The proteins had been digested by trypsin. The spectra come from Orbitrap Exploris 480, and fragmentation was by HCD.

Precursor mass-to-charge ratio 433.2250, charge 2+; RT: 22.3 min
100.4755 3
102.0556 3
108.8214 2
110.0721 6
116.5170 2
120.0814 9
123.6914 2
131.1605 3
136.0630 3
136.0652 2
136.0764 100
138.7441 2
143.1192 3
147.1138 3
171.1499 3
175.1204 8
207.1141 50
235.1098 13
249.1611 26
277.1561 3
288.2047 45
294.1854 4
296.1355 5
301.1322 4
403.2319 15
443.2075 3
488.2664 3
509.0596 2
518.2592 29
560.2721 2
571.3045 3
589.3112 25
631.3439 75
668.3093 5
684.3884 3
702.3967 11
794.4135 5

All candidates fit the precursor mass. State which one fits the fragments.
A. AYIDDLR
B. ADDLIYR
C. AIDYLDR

Option A, AYIDDLR. Compare the matched b and y ions: 7 for A, 2 for B and 3 for C.

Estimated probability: 0.99
Fragment assignments:
136.08	Imm-Y
631.34	y5
207.11	a2
288.20	y2
518.26	y4
249.16	YI-28 internal
403.23	y3
235.11	b2
175.12	y1
794.41	y6
277.16	YI internal